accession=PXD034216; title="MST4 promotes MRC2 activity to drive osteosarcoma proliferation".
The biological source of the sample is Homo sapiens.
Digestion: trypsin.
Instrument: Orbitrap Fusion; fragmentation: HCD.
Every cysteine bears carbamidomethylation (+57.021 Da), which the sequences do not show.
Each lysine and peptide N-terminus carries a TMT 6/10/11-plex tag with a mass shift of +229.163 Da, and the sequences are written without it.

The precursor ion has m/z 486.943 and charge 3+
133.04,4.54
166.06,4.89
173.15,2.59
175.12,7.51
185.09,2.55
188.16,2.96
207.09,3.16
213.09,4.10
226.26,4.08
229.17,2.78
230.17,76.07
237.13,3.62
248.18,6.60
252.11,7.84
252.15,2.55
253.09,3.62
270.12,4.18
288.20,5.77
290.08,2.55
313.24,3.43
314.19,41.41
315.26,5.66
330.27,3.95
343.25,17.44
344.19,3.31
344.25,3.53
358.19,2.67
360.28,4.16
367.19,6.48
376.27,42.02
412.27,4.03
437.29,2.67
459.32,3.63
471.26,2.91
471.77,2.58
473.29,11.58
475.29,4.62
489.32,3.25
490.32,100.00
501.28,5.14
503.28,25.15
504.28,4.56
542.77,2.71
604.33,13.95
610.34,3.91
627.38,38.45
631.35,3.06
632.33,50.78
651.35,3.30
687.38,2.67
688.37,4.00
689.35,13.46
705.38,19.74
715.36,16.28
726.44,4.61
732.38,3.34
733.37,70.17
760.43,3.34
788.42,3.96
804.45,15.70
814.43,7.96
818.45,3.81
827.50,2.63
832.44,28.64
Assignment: LCETVHNK (0.99)
Modified residues: only the fixed ones
Formula: C57[13C]8H109N15[15N]2O18S
Protein: Wings apart-like protein homolog (WAPL, Q7Z5K2)
Residues: 775-782
Organism: Homo sapiens
Order not shown by the fragments: none
Fragment assignments:
133.04,4.54 <immonium C(cam)>
166.06,4.89 <unassigned>
173.15,2.59 <unassigned>
175.12,7.51 <unassigned>
185.09,2.55 <unassigned>
188.16,2.96 <unassigned>
207.09,3.16 <unassigned>
213.09,4.10 <unassigned>
226.26,4.08 <unassigned>
229.17,2.78 <unassigned>
230.17,76.07 <whole tag>
237.13,3.62 <int(VH)>
248.18,6.60 <unassigned>
252.11,7.84 <int(HN)>
252.15,2.55 <unassigned>
253.09,3.62 <unassigned>
270.12,4.18 <unassigned>
288.20,5.77 <unassigned>
290.08,2.55 <int(CE)>
313.24,3.43 <unassigned>
314.19,41.41 <y3(2+)>
315.26,5.66 <a1>
330.27,3.95 <unassigned>
343.25,17.44 <b1>
344.19,3.31 <unassigned>
344.25,3.53 <unassigned>
358.19,2.67 <unassigned>
360.28,4.16 <unassigned>
367.19,6.48 <unassigned>
376.27,42.02 <y1>
412.27,4.03 <unassigned>
437.29,2.67 <unassigned>
459.32,3.63 <unassigned>
471.26,2.91 <unassigned>
471.77,2.58 <unassigned>
473.29,11.58 <y2-NH3>
475.29,4.62 <a2>
489.32,3.25 <unassigned>
490.32,100.00 <y2>
501.28,5.14 <unassigned>
503.28,25.15 <b2>
504.28,4.56 <unassigned>
542.77,2.71 <unassigned>
604.33,13.95 <a3>
610.34,3.91 <y3-NH3>
627.38,38.45 <y3>
631.35,3.06 <unassigned>
632.33,50.78 <b3>
651.35,3.30 <unassigned>
687.38,2.67 <unassigned>
688.37,4.00 <unassigned>
689.35,13.46 <unassigned>
705.38,19.74 <a4>
715.36,16.28 <b4-H2O>
726.44,4.61 <y4>
732.38,3.34 <unassigned>
733.37,70.17 <b4>
760.43,3.34 <unassigned>
788.42,3.96 <unassigned>
804.45,15.70 <a5>
814.43,7.96 <b5-H2O>
818.45,3.81 <unassigned>
827.50,2.63 <unassigned>
832.44,28.64 <b5>